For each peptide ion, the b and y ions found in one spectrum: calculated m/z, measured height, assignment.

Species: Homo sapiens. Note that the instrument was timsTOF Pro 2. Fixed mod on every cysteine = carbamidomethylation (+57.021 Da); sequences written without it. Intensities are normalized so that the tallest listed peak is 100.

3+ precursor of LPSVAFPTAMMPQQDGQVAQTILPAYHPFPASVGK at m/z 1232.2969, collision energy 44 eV
468.282 <60%> "b5"
615.350 <64%> "b6"
635.833 <100%> "y12++"
802.446 <53%> "y8"
813.451 <59%> "b8"
884.488 <78%> "b9"
1015.528 <61%> "b10"
1162.605 <94%> "y22++"
1275.161 <52%> "y24++"

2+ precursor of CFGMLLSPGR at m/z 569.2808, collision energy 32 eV
308.106 <43%> "b2"
329.193 <50%> "y3"
365.128 <50%> "b3"
416.225 <48%> "y4"
496.168 <41%> "b4"
529.309 <52%> "y5"
609.252 <25%> "b5"
642.393 <44%> "y6"
773.434 <20%> "y7"
830.455 <100%> "y8"
906.421 <40%> "b8"
977.524 <25%> "y9"

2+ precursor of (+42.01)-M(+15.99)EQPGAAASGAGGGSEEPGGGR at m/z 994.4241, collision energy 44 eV
443.236 <83%> "y5"
447.154 <58%> "b3"
572.279 <56%> "y6"
672.266 <100%> "b6"
743.303 <87%> "b7"
814.340 <43%> "b8"
845.375 <39%> "y9"
902.396 <30%> "y10"
959.418 <61%> "y11"
1087.476 <49%> "y13"
1174.508 <48%> "y14"
1245.545 <33%> "y15"
1541.694 <77%> "y19"

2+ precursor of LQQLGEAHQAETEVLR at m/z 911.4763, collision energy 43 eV
370.208 <43%> "b3"
387.271 <100%> "y3"
483.293 <39%> "b4"
617.362 <42%> "y5"
669.357 <32%> "b6"
740.394 <28%> "b7"
817.441 <4%> "y7"
877.453 <40%> "b8"
945.500 <15%> "y8"
1076.548 <23%> "b10"
1082.559 <26%> "y9"
1205.591 <67%> "b11"
1339.660 <49%> "y12"

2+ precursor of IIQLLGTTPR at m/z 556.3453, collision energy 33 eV
227.175 <42%> "b2"
272.172 <23%> "y2"
355.234 <100%> "b3"
468.318 <33%> "b4"
474.267 <18%> "y4"
531.289 <30%> "y5"
644.373 <82%> "y6"
757.457 <87%> "y7"
885.515 <42%> "y8"
998.599 <32%> "y9"

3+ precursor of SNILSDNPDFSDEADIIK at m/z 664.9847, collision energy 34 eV
315.166 <53%> "b3"
402.211 <89%> "y7++"
488.308 <56%> "y4"
515.282 <10%> "b5"
559.345 <63%> "y5"
625.301 <100%> "y11++"
682.322 <41%> "y12++"
688.388 <83%> "y6"
744.352 <56%> "b7"
803.415 <68%> "y7"
841.405 <32%> "b8"
890.447 <74%> "y8"
956.432 <16%> "b9"
1037.515 <73%> "y9"
1152.542 <32%> "y10"
1249.595 <36%> "y11"

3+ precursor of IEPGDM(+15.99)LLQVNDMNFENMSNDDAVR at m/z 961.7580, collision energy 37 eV
243.134 <55%> "b2"
345.224 <54%> "y3"
575.278 <44%> "y5"
575.743 <48%> "y10++"
659.271 <51%> "b6"
689.321 <63%> "y6"
706.299 <14%> "y12++"
772.355 <32%> "b7"
776.353 <84%> "y7"
885.439 <64%> "b8"
886.354 <63%> "y15++"
907.394 <38%> "y8"
935.888 <61%> "y16++"
999.918 <96%> "y17++"
1013.497 <75%> "b9"
1021.437 <91%> "y9"
1056.460 <37%> "y18++"
1112.566 <38%> "b10"
1150.479 <100%> "y10"
1226.609 <46%> "b11"
1297.548 <36%> "y11"
1321.070 <55%> "y23++"
1341.635 <43%> "b12"
1411.591 <21%> "y12"